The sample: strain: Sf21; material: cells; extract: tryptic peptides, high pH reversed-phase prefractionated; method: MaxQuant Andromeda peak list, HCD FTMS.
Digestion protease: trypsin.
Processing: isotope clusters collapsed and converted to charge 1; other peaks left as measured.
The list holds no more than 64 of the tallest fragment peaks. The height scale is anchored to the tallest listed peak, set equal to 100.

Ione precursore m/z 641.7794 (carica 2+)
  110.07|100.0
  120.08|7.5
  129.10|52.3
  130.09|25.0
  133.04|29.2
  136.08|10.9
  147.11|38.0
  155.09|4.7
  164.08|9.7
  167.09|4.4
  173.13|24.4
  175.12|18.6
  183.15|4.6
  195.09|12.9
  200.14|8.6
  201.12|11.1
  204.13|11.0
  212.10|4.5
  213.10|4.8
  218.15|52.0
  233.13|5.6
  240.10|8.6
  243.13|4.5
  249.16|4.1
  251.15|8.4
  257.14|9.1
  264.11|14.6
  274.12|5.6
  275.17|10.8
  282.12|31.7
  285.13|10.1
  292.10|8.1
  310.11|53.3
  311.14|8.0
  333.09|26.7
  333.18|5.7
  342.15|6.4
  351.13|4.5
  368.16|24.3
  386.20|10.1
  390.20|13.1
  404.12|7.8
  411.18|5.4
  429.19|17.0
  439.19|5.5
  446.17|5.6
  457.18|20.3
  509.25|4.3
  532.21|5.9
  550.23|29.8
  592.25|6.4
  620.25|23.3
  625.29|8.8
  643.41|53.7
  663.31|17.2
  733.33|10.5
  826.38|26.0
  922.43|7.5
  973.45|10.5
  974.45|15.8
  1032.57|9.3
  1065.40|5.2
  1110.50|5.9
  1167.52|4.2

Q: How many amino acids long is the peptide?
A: It has 11 residues.

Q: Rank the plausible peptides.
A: N(deam)GHFYIC(cam)GDAK 99%

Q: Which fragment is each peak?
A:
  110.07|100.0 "Imm-H"
  120.08|7.5 "Imm-F"
  129.10|52.3 "y(1)-H2O"
  130.09|25.0 "y(1)-NH3"
  133.04|29.2 "Imm-C(cam)"
  136.08|10.9 "Imm-Y"
  147.11|38.0 "y(1)"
  155.09|4.7 "n/a"
  164.08|9.7 "n/a"
  167.09|4.4 "int. GH-CO"
  173.13|24.4 "n/a"
  175.12|18.6 "n/a"
  183.15|4.6 "n/a"
  195.09|12.9 "int. GH"
  200.14|8.6 "y(2)-H2O"
  201.12|11.1 "y(2)-NH3"
  204.13|11.0 "n/a"
  212.10|4.5 "n/a"
  213.10|4.8 "n/a"
  218.15|52.0 "y(2)"
  233.13|5.6 "n/a"
  240.10|8.6 "n/a"
  243.13|4.5 "n/a"
  249.16|4.1 "n/a"
  251.15|8.4 "n/a"
  257.14|9.1 "n/a"
  264.11|14.6 "n/a"
  274.12|5.6 "int. IC(cam)"
  275.17|10.8 "n/a"
  282.12|31.7 "a(3)"
  285.13|10.1 "int. HF"
  292.10|8.1 "b(3)-H2O"
  310.11|53.3 "b(3)"
  311.14|8.0 "int. FY"
  333.09|26.7 "int. C(cam)GD"
  333.18|5.7 "y(3)"
  342.15|6.4 "int. GHF"
  351.13|4.5 "n/a"
  368.16|24.3 "n/a"
  386.20|10.1 "n/a"
  390.20|13.1 "y(4)"
  404.12|7.8 "int. C(cam)GDA"
  411.18|5.4 "n/a"
  429.19|17.0 "a(4)"
  439.19|5.5 "n/a"
  446.17|5.6 "int. IC(cam)GD"
  457.18|20.3 "b(4)"
  509.25|4.3 "n/a"
  532.21|5.9 "n/a"
  550.23|29.8 "y(5)"
  592.25|6.4 "a(5)"
  620.25|23.3 "b(5)"
  625.29|8.8 "n/a"
  643.41|53.7 "n/a"
  663.31|17.2 "y(6)"
  733.33|10.5 "b(6)"
  826.38|26.0 "y(7)"
  922.43|7.5 "n/a"
  973.45|10.5 "y(8)"
  974.45|15.8 "n/a"
  1032.57|9.3 "n/a"
  1065.40|5.2 "b(9)"
  1110.50|5.9 "y(9)"
  1167.52|4.2 "y(10)"

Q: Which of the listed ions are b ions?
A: b3, b4, b5, b6 and b9.

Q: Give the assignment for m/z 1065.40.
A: The peak at m/z 1065.40 is b(9): the first 9 residues (NGHFYICGD), charge 1+.

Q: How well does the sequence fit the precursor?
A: Calculated m/z 641.7797 implies an error of -0.4 ppm.